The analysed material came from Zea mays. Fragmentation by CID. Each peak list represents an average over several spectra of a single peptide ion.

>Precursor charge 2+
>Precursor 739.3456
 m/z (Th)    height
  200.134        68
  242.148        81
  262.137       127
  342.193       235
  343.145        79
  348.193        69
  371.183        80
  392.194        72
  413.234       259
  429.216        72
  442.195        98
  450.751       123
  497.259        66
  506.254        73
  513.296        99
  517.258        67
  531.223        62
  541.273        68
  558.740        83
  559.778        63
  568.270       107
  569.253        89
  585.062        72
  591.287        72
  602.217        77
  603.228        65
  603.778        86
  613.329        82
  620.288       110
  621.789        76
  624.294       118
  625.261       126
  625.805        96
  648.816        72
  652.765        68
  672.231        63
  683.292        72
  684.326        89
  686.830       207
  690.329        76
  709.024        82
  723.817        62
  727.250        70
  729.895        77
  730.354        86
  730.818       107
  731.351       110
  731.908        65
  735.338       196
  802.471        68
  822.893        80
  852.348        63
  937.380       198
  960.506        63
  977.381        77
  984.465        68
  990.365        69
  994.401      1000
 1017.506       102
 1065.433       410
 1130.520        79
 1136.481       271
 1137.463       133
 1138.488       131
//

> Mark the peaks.
b3+ (342.193), internal-DIAA (371.183), b4+ (413.234), y4+ (506.254), a6+ (513.296), b6+ (541.273), y5+ (620.288), y12++ (625.261), precursor-H2O++ (730.354), precursor-NH3++ (730.818), y6+ (735.338), y8+ (937.380), y9-NH3+ (977.381), y9+ (994.401), y10+ (1065.433), y11+ (1136.481)

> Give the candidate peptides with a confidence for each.
- LDIAAGSDDNDIMK | 99%

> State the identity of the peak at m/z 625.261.
That's y12++ at m/z 625.261, in other words the last 12 residues (IAAGSDDNDIMK), charge 2+.

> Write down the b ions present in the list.
b3, b4 and b6.

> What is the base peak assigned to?
For m/z 994.401, the assignment is y9+: the last 9 residues (GSDDNDIMK), charge 1+.